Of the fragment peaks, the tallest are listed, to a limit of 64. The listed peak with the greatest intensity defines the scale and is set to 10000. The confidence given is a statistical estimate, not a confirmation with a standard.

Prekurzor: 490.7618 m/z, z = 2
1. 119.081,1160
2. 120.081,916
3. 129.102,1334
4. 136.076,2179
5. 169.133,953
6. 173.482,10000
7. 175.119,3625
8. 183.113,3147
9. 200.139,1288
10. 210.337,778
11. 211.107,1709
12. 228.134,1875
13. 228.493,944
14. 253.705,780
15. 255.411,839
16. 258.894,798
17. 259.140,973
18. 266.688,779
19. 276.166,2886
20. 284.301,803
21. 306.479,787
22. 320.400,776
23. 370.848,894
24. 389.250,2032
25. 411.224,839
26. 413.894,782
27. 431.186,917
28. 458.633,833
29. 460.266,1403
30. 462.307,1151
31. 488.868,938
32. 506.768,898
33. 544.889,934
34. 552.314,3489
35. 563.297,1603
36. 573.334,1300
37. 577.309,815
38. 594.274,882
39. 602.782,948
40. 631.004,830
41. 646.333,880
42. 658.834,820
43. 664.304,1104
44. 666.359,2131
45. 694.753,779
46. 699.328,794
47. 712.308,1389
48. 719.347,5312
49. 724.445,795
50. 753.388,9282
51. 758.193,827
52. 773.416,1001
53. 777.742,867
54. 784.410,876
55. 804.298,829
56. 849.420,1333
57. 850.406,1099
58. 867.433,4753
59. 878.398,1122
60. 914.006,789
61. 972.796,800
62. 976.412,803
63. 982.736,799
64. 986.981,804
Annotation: 753.388 [y6]; 867.433 [y7]; 175.119 [y1]; 552.314 [y4]; 276.166 [y2]; 136.076 [imm. Y]; 666.359 [y5]; 389.250 [y3]; 228.134 [b2]; 211.107 [b2-NH3]; 849.420 [y7-H2O]; 200.139 [a2]; 850.406 [y7-NH3]; 259.140 [y2-NH3]
Proposed peptide: LNSNYITR
Match probability: 0.99
PTMs: none; Theoretical neutral mass: 979.5087 Da; Backbone bonds with an ion: 7 of 7; From protein: Uncharacterized protein (CHLRE_06g302700v5, A0A2K3DR45); Residues: 524-531; Species: Chlamydomonas reinhardtii; Measured neutral mass: 979.509 Da

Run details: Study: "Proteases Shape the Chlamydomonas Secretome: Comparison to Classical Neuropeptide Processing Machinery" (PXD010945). The sample material stems from Chlamydomonas reinhardtii. Sample details: material: soluble secretome of mating gametes; extract: SDS-PAGE gel slice, tryptic digest. The protease here was trypsin. Spectra were acquired by HCD fragmentation; the instrument was Orbitrap Fusion.